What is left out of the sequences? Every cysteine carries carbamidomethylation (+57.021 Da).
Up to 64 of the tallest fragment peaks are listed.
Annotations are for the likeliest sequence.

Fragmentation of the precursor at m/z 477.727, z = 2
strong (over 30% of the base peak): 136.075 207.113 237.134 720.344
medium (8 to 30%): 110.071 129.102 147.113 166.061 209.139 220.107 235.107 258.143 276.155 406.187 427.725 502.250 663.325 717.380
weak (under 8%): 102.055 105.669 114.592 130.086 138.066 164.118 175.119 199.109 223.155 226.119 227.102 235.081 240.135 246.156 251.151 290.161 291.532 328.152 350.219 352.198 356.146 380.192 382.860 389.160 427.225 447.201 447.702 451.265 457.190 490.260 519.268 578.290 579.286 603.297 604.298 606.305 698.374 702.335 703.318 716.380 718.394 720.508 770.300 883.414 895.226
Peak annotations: {"y1 +R": 175.119, "y2 +A": 246.156, "y3 +C": 406.187, "y4 +I": 519.268, "y5 +S": 606.305, "y6 +G": 663.325, "y7 +G": 720.344, "y8 +Y": 883.414, "b2 +AY": 235.107, "y3-NH3": 389.160, "y4-NH3": 502.250, "y7-H2O": 702.335, "y7-NH3": 703.318, "a2": 207.113, "int. GSI-H2O": 240.135, "int. GSI": 258.143, "imm(Y)": 136.075}
Proposed peptide: AYGGSICAR
Confidence in the match: 99%
Chemical formula: C39H63N13O13S
Share of listed intensity explained: 53%
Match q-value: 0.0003
Precursor neutral mass: 953.439 Da
Likely co-fragmented peptide: VHLTPEEK (2+), giving y1 147.113, b2 237.134, y2 276.155, b3 350.219, b4 451.265, y5 603.297, y6 716.380

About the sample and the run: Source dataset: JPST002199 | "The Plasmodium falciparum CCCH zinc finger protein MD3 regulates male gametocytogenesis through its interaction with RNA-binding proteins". The sample: organism: Plasmodium falciparum. The proteins were cleaved with trypsin. Method used for fragmentation: HCD.